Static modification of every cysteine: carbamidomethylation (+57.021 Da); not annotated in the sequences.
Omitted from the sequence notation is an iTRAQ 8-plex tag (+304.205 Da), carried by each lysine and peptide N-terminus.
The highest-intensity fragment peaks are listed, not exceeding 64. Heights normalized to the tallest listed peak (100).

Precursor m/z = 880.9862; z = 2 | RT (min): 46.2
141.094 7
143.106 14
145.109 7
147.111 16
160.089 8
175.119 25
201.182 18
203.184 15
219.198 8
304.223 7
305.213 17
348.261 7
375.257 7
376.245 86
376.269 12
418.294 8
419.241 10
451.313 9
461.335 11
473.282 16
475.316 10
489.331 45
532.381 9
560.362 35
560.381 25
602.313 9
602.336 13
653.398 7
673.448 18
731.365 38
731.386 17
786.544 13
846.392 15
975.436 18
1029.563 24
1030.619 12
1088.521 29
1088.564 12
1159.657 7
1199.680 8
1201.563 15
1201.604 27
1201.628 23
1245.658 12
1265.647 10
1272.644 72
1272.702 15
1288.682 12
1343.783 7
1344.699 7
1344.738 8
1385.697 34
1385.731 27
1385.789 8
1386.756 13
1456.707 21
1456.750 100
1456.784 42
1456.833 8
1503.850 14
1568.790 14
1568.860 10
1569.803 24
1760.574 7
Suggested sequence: ALALLEDEEQAVR
P(correct): 0.99
Also possible: nothing close
Monoisotopic mass: 1759.9623 Da
Cleavages seen: 10 of 12
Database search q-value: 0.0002
Protein: Extended synaptotagmin-2 (Esyt2, Q3TZZ7)
Protein positions: 87-99
Organism: Mus musculus
Labelled peaks: y1 = 175.119 | cleaved tag = 305.213 | a1 = 348.261 | b1 = 376.245 | a2 = 461.335 | y4 = 473.282 | b2 = 489.331 | a3 = 532.381 | b3 = 560.362 | y5 = 602.336 | b4 = 673.448 | y6 = 731.365 | b5 = 786.544 | y7 = 846.392 | y8 = 975.436 | b7 = 1030.619 | y9 = 1088.521 | b8 = 1159.657 | y10 = 1201.604 | y11 = 1272.644 | b9 = 1288.682 | y12 = 1385.731 | b12-H2O = 1568.860 | b12-NH3 = 1569.803

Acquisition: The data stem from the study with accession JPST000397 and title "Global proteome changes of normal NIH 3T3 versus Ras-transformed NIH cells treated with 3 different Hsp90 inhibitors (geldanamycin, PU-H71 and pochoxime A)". Origin (species): Mus musculus. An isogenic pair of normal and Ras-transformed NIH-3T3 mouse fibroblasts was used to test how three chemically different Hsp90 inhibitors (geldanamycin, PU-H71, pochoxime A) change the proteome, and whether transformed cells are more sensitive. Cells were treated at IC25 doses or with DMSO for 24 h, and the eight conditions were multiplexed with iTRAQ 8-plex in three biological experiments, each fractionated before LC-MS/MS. The proteins underwent trypsin digestion. For these measurements the instrument was TripleTOF 5600.